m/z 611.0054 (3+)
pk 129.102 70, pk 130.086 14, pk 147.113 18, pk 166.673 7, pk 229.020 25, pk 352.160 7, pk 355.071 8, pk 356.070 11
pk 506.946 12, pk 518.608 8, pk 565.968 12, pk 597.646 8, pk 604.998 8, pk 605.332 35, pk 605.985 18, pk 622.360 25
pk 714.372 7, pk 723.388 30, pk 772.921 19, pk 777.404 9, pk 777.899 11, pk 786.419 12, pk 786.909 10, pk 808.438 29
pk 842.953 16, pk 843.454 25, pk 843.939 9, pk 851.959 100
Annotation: 129.102 y1-H2O; 130.086 y1-NH3; 147.113 y1; 604.998 prec-H2O+++; 605.332 prec-NH3+++; 622.360 y10++; 723.388 y12++; 772.921 y13++; 777.404 b14-H2O++; 777.899 b14-NH3++; 808.438 y14++; 842.953 b15++; 843.454 b15++ M+1; 851.959 y15++
Shortlist:
1) KSAVSDKQDRLNQTLK (0.90)
Chemical formula: C76H135N25O27
Calculated mass: 1829.9959 Da
Matched intensity: 73%
Bond coverage: 6 of 15
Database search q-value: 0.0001
Protein match: Heat shock 70 kDa protein 4L (HSPA4L, O95757)

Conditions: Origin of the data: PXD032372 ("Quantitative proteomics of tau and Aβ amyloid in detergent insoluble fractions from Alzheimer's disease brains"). The sample is from Homo sapiens. The sample: material: frontal cortex; clinical group: Alzheimer's disease. Cleavage enzyme: Lys-N. MS/MS on Orbitrap Eclipse, fragmentation by HCD.